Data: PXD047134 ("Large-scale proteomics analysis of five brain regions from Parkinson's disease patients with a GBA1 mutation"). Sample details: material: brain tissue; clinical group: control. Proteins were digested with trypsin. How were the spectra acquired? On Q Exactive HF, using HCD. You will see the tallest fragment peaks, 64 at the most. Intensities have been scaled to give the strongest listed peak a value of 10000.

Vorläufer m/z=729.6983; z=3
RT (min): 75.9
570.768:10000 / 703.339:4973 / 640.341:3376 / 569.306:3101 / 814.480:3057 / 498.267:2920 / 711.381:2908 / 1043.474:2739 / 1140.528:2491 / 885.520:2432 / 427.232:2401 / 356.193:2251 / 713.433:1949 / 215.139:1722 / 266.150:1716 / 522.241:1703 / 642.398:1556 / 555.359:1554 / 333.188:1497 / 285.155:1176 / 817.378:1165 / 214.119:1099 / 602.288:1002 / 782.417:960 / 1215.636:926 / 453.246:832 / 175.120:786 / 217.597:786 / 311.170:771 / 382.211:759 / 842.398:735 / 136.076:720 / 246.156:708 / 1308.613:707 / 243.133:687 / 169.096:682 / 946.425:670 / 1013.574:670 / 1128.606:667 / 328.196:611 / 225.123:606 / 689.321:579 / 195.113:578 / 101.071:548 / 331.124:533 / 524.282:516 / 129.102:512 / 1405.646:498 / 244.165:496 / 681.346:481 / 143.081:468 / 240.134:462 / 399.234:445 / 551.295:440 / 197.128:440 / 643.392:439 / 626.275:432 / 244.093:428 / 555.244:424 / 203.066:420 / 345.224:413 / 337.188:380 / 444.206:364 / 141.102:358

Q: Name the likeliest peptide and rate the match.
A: AAAAAAAAAAAPPAPPEGASPGDSAR (secure)

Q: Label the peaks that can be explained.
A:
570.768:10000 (y12²⁺) / 703.339:4973 (y15²⁺) / 640.341:3376 (b9) / 569.306:3101 (b8) / 814.480:3057 (?) / 498.267:2920 (b7) / 711.381:2908 (b10) / 1043.474:2739 (y11) / 1140.528:2491 (y12) / 885.520:2432 (?) / 427.232:2401 (b6) / 356.193:2251 (b5) / 713.433:1949 (?) / 215.139:1722 (?) / 266.150:1716 (int(APP)) / 522.241:1703 (y11²⁺) / 642.398:1556 (?) / 555.359:1554 (?) / 333.188:1497 (y3) / 285.155:1176 (b4) / 817.378:1165 (y9) / 214.119:1099 (b3) / 602.288:1002 (y6) / 782.417:960 (b11) / 1215.636:926 (?) / 453.246:832 (?) / 175.120:786 (y1) / 217.597:786 (?) / 311.170:771 (int(AAAP)) / 382.211:759 (?) / 842.398:735 (?) / 136.076:720 (?) / 246.156:708 (y2) / 1308.613:707 (y14) / 243.133:687 (?) / 169.096:682 (int(AP)) / 946.425:670 (y10) / 1013.574:670 (?) / 1128.606:667 (?) / 328.196:611 (a5) / 225.123:606 (?) / 689.321:579 (y7) / 195.113:578 (int(PP)) / 101.071:548 (?) / 331.124:533 (int(GDSA)) / 524.282:516 (?) / 129.102:512 (?) / 1405.646:498 (?) / 244.165:496 (?) / 681.346:481 (?) / 143.081:468 (b2) / 240.134:462 (int(AAP)) / 399.234:445 (a6) / 551.295:440 (b8-H2O) / 197.128:440 (?) / 643.392:439 (?) / 626.275:432 (?) / 244.093:428 (?) / 555.244:424 (?) / 203.066:420 (int(DS)) / 345.224:413 (?) / 337.188:380 (int(AAPP)) / 444.206:364 (?) / 141.102:358 (int(AP-CO))
Likely interfering peptide: ELSDQATASPIVAR (2+, m/z 729.38): b2 243.133, y3 345.224, y5 555.359, y7 713.433, y8 814.480, y9 885.520, y10 1013.574, y11 1128.606, y12 1215.636